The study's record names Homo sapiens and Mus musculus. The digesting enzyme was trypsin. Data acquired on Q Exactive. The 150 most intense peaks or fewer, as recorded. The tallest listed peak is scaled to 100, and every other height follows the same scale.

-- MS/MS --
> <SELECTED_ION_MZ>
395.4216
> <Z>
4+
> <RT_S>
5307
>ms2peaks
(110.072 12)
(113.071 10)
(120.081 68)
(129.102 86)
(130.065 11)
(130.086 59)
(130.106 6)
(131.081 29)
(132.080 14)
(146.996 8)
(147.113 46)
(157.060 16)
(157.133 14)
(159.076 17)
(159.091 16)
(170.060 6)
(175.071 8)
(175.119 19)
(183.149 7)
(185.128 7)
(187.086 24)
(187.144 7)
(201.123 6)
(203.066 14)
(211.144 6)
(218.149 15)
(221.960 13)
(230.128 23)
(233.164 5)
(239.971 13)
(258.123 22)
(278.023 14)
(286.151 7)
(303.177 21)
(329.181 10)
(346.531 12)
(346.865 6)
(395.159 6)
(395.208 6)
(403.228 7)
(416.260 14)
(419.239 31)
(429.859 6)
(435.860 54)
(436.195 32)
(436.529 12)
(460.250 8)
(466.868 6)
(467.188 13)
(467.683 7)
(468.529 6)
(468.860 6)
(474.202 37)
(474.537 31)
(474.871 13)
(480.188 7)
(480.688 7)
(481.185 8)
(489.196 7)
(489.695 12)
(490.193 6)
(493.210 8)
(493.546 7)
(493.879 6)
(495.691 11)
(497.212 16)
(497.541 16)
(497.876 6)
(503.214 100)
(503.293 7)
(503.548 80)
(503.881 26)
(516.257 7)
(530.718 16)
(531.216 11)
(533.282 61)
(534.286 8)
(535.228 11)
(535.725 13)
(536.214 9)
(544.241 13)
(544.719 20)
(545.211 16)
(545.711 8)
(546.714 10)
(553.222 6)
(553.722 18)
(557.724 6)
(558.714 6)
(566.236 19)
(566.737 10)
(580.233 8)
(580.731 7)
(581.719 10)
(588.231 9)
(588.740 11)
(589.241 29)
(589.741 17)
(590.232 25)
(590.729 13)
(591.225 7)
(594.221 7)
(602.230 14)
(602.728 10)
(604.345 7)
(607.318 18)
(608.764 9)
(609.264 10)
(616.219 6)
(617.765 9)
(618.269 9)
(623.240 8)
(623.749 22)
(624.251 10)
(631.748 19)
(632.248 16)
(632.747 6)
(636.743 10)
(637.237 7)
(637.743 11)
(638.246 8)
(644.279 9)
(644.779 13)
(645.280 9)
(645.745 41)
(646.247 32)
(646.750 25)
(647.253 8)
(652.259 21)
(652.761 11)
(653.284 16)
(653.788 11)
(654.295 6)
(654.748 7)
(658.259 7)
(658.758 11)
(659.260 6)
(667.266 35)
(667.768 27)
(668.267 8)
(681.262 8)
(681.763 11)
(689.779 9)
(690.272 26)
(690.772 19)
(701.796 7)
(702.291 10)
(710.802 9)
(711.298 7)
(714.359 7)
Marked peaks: nothing assigned
Peptide call: unassigned
Observed mass: 1577.657 Da